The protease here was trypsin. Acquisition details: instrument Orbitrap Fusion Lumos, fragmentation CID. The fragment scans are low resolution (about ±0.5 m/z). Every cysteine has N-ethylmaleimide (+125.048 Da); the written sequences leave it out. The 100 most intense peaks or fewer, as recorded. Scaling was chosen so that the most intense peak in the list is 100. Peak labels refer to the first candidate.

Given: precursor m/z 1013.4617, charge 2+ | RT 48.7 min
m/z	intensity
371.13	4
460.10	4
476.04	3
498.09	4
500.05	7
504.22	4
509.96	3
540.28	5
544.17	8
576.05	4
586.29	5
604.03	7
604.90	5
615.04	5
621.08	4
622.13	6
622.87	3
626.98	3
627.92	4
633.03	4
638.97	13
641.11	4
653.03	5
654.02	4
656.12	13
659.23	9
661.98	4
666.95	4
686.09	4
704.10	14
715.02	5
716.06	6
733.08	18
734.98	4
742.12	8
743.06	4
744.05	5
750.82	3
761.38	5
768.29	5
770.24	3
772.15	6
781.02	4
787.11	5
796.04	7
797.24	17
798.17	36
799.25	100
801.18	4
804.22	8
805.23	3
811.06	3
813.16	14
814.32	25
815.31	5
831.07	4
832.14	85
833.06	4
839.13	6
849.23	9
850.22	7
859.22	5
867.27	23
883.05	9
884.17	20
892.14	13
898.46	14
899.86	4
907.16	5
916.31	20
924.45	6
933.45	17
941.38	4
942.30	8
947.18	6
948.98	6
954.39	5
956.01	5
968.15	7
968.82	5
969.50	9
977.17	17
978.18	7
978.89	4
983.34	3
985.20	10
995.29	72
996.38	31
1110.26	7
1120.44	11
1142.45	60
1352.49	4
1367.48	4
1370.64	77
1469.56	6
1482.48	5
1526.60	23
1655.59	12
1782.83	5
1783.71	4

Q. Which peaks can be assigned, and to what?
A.
- 1370.64: y12
- 1142.45: y11
- 867.27: b7-17
- 1526.60: y14
- 916.31: y9
- 884.17: b7
- 656.12: b6
- 892.14: y16^2
- 1655.59: y15
- 659.23: y6
- 544.17: y5
- 500.05: b4
- 1110.26: b9
- 1469.56: y13
- 772.15: y7
- 1482.48: b13
- 859.22: y8
- 371.13: b3
- 641.11: y6-18
- 1367.48: b12
- 1352.49: y12-18

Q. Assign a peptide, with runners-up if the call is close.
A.
1. NQQEGVCPEGSIDNSPVK (prob. 99%)

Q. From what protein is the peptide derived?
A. Serotransferrin (Tf, Q921I1), residues 344 to 361.

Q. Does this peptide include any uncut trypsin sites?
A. Zero.

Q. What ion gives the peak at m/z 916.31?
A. m/z 916.31 is labelled y9, which refers to the last 9 residues (GSIDNSPVK), charge 1+.

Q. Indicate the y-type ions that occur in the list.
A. y5, y6, y7, y8, y9, y11, y12, y13, y14, y15 and y16.